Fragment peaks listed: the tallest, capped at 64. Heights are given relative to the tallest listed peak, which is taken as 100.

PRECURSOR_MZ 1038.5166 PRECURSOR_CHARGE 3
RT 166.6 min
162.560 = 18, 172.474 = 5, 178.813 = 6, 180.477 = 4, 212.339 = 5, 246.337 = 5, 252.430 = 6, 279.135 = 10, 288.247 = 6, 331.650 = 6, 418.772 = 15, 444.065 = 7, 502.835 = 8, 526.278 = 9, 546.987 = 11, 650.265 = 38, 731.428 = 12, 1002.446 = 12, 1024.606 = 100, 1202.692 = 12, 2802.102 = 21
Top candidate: S(ph)PQPVLEPIQIDDDSLDFPPVTQEILK (weak); or SPQPVLEPIQIDDDS(ph)LDFPPVTQEILK (very weak)
Localization is not certain.
Measured neutral mass: 3112.528 Da
Annotation under the best match:
162.560 = 18 [?], 172.474 = 5 [?], 178.813 = 6 [?], 180.477 = 4 [?], 212.339 = 5 [?], 246.337 = 5 [?], 252.430 = 6 [?], 279.135 = 10 [?], 288.247 = 6 [?], 331.650 = 6 [?], 418.772 = 15 [?], 444.065 = 7 [?], 502.835 = 8 [?], 526.278 = 9 [?], 546.987 = 11 [?], 650.265 = 38 [?], 731.428 = 12 [y6], 1002.446 = 12 [?], 1024.606 = 100 [y9], 1202.692 = 12 [?], 2802.102 = 21 [?]

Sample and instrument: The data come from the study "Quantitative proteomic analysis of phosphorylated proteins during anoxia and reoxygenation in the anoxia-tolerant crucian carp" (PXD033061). The sample is from Carassius carassius. Digestion was done with trypsin. Acquisition was done on Q Exactive.